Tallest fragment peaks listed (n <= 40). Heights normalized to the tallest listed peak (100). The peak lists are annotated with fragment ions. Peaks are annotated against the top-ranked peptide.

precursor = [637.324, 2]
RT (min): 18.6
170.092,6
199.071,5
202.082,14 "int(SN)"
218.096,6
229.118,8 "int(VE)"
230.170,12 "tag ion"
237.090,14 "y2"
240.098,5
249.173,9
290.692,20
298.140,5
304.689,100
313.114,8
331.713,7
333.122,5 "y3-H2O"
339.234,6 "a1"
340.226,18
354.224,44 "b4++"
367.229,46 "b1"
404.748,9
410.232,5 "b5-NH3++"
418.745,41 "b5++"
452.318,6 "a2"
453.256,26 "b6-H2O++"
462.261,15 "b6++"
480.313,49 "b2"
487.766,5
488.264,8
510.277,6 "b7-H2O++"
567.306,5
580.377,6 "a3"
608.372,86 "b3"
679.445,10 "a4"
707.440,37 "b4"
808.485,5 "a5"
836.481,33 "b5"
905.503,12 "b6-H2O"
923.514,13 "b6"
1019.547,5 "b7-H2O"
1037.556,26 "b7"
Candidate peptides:
1. [TMT6plex]-HIQVESNMS 0.99
Chemical formula: C50[13C]4H89N14[15N]O18S | Theoretical neutral mass: 1272.6335 Da | Explained intensity: 71% | Cleavages seen: 7 of 8 | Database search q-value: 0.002 | Measured neutral mass: 1272.633 Da | Termini: one end was not made by the enzyme | Stretches of unproven order: M8-S9

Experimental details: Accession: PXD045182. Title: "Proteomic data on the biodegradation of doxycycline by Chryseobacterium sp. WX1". The specimen is from Chryseobacterium sp. P567. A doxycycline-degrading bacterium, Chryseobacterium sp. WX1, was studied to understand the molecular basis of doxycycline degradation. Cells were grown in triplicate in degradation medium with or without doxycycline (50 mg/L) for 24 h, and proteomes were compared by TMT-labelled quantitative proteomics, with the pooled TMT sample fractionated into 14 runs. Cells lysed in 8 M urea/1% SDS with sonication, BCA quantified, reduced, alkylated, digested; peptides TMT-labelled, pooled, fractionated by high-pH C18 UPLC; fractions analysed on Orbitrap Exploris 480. Recorded for this sample: strain: WX1; material: cells; time: 24 h; medium: doxycycline degradation medium. Proteins were proteolysed with trypsin. For these measurements the instrument was Orbitrap Exploris 480 and fragmentation was done by HCD.